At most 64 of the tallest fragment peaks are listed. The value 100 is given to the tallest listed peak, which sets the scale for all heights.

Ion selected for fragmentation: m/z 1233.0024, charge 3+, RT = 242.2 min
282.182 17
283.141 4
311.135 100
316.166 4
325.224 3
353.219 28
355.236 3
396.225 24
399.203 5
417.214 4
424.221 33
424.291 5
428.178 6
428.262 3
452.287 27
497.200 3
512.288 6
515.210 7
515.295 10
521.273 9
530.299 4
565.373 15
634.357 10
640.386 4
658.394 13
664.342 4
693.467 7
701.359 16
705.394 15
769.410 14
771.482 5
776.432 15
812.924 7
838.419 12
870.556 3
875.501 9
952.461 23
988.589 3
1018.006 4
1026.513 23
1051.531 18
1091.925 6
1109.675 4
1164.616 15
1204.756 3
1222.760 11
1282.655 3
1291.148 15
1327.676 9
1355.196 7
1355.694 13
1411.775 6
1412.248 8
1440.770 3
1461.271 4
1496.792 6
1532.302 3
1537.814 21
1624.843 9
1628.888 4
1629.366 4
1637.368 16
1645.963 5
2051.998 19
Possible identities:
* [-17.0265]-QAQIPLAAVIKPFATIPSNESPLYLVNHGESGPVR [confident, 99%]
Mods: cyclisation to pyroglutamate on the N-terminus
From protein: Protein transport protein Sec24D (SEC24D, O94855)
Species: Homo sapiens
Observed mass: 3695.985 Da
Explained peaks: 428.262: y4 | 515.295: y5 +S | 701.359: y7 +GE | 838.419: y8 +H | 952.461: y9 +N | 1051.531: y10 +V | 1164.616: y11 +L | 1327.676: y12 +Y | 664.342: y12++ | 1440.770: y13 +L | 1537.814: y14 +P | 769.410: y14++ | 1624.843: y15 +S | 812.924: y15++ | 2051.998: y19 | 1026.513: y19++ | 1291.148: y24++ | 1355.196: y25++ +K | 1461.271: y27++ +VI | 1496.792: y28++ +A | 311.135: b3 +[-17.0265]-QAQ | 424.221: b4 +I | 521.273: b5 +P | 634.357: b6 +L | 705.394: b7 +A | 776.432: b8 +A | 875.501: b9 +V | 988.589: b10 +I | 1645.963: b16 | 1018.006: y19-NH3++ | 1282.655: y24-NH3++ | 1628.888: y31-NH3++ | 283.141: a3 | 396.225: a4 | 282.182: PLA internal | 316.166: PFA internal | 353.219: PLAA internal | 355.236: LAAV internal | 417.214: PFAT internal | 428.178: PSNE internal | 452.287: QIPL internal | 515.210: PSNES internal | 530.299: PFATI internal | 565.373: PLAAVI internal | 1355.694: y25++ iso1

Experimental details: The biological source of the sample is Homo sapiens. The sample: material: cell line; strain: OVCAR5. Proteins were cut into peptides with trypsin. Fragmentation was carried out by HCD.